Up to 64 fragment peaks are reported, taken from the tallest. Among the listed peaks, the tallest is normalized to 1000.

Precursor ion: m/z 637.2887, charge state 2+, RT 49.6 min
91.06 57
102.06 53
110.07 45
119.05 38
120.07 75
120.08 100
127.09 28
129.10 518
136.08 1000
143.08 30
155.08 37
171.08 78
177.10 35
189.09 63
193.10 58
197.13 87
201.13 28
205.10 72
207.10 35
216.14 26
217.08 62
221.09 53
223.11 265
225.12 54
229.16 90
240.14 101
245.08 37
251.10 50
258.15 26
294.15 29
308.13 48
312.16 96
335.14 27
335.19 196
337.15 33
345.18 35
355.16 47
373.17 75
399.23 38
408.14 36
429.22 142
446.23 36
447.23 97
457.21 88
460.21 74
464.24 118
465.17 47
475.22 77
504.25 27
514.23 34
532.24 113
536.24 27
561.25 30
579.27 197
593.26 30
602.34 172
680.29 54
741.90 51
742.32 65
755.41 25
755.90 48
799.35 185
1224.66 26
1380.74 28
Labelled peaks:
y(1)-H2O 102.06
y(1) 120.07
Y immonium 136.08
y(2)-H2O 189.09
internal-YG-CO 193.10
a(2) 197.13
internal-LS 201.13
y(2) 207.10
internal-KS 216.14
internal-DE-CO 217.08
internal-YG 221.09
internal-SY-CO 223.11
b(2) 225.12
internal-EK-H2O 240.14
internal-DE 245.08
internal-SY 251.10
internal-EK 258.15
b(3)-H2O 294.15
internal-SYG 308.13
b(3) 312.16
y(3) 335.19
internal-EKS 345.18
internal-DEK-H2O 355.16
internal-DEK 373.17
internal-YDE 408.14
y(4)-H2O 446.23
a(4) 447.23
b(4)-H2O 457.21
internal-DEKS 460.21
y(4) 464.24
internal-GYDE 465.17
b(4) 475.22
a(5) 504.25
b(5)-H2O 514.23
b(5) 532.24
internal-YDEK 536.24
y(5)-H2O 561.25
y(5) 579.27
y(7) 799.35
Sequence: (pyro)-QLSYGYDEKST
Conf.: 90%
Monoisotopic mass: 1272.5510 Da; Error: +9.3 ppm; Intensity explained: 67%; Organism: Homo sapiens; Stretches of unproven order: Q1-L2

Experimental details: The sample was taken from Homo sapiens. Experimental condition: material: tooth enamel (archaeological remains). Enzyme: none (no digestion step). The experiment used Q Exactive as its mass spectrometer.